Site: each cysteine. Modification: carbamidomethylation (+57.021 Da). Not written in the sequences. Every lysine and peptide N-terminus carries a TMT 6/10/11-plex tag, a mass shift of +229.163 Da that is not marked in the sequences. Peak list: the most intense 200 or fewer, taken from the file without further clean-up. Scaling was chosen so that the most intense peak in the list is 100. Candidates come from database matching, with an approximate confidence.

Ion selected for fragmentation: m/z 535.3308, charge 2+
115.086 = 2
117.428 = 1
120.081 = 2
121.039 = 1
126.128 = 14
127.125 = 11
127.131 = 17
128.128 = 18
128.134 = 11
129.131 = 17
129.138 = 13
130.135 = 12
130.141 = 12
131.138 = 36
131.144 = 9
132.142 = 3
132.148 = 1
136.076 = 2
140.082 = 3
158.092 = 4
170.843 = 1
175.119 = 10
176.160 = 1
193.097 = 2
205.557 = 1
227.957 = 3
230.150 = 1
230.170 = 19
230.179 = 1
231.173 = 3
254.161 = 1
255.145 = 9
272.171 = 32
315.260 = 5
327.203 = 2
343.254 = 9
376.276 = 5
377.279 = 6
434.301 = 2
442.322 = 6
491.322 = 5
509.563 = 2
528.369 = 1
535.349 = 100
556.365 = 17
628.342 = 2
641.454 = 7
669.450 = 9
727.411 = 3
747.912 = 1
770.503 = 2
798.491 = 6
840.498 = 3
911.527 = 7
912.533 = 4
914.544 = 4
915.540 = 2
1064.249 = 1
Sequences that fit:
1) LVNLEPR (almost certain, 99%)
Calculated mass: 1068.6494 Da
Precursor mass error: -2.2 ppm
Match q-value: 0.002
Neutral mass: 1068.647 Da
Order not fixed by the main ion series: none
Annotated peaks:
y1 175.119
y2 272.171
y5 628.342
y6 727.411
b1 343.254
b2 442.322
b3 556.365
b4 669.450
b5 798.491
y1-17 158.092
y2-18 254.161
y2-17 255.145
a1 315.260
a3 528.369
a4 641.454
int VNL 327.203
intact tag 230.170
reporter 126.128
reporter 127.125
reporter 127.131
reporter 128.128
reporter 128.134
reporter 129.131
reporter 129.138
reporter 130.135
reporter 130.141
reporter 131.138
reporter 131.144
reporter M+1 132.142
reporter M+1 132.148
intact tag M+1 231.173

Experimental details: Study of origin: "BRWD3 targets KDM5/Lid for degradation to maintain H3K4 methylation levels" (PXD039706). This sample is of Drosophila melanogaster origin. Recorded for this sample: material: embryos; time: 18-24 h after egg laying; extract: anti-HA immunoprecipitation; mixed conditions: BRWD3-HA IP and Oregon-R control IP, 3 replicates each. Digestion protease: trypsin. Note that the data were acquired on Orbitrap Fusion with HCD fragmentation.